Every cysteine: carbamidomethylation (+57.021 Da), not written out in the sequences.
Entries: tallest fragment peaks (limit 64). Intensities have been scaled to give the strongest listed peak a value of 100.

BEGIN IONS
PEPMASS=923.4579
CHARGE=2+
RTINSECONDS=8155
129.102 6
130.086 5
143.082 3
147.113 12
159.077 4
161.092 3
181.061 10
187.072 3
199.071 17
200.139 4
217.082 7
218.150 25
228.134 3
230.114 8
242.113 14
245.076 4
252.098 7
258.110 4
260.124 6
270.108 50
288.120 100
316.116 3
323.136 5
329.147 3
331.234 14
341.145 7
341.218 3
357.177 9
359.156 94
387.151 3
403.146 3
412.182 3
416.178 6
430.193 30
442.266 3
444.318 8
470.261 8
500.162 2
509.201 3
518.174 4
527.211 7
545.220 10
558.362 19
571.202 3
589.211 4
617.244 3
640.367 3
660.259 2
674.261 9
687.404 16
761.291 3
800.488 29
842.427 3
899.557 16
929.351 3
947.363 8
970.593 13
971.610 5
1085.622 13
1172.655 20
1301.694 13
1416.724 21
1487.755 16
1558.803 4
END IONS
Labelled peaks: 129.10: y(1)-H2O | 130.09: y(1)-NH3 | 143.08: internal-AA | 147.11: y(1) | 159.08: internal-SA | 187.07: internal-AD | 199.07: b(2)-H2O | 200.14: y(2)-H2O | 217.08: b(2) | 218.15: y(2) | 228.13: internal-NL | 230.11: internal-SAA | 245.08: internal-DE | 258.11: internal-AAD | 260.12: a(3) | 270.11: b(3)-H2O | 288.12: b(3) | 316.12: internal-ADE | 329.15: internal-AAAD | 331.23: y(3) | 341.15: b(4)-H2O | 341.22: internal-NLI | 357.18: internal-LEN | 359.16: b(4) | 387.15: internal-AADE | 403.15: internal-ADES | 412.18: b(5)-H2O | 430.19: b(5) | 444.32: y(4) | 470.26: internal-LENL | 527.21: b(6)-H2O | 545.22: b(6) | 558.36: y(5) | 674.26: b(7) | 687.40: y(6) | 761.29: b(8) | 800.49: y(7) | 899.56: y(8) | 929.35: b(10)-H2O | 947.36: b(10) | 970.59: y(9) | 1085.62: y(10) | 1172.66: y(11) | 1301.69: y(12) | 1416.72: y(13) | 1487.76: y(14) | 1558.80: y(15)
Plausible peptides:
1. (ac)-SSAAADESDAVLENLIAK: 99%
Theoretical neutral mass: 1844.9004 Da
Error: +0.5 ppm
Cleavages seen: 16 of 17
Protein's organism: Caenorhabditis elegans
Precursor neutral mass: 1844.901 Da
Residues whose order the peaks leave open: S1-S2

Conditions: Sample species: Caenorhabditis elegans. Recorded for this sample: material: whole animals, neuronal proteins labelled by TurboID; genotype: pan-neuronal pkc-1(A160E) gain of function; pan-neuronal TurboID; time: young adult; extract: streptavidin-enriched proteins, total peptides. For digestion, trypsin was used. Setup: Q Exactive HF, HCD.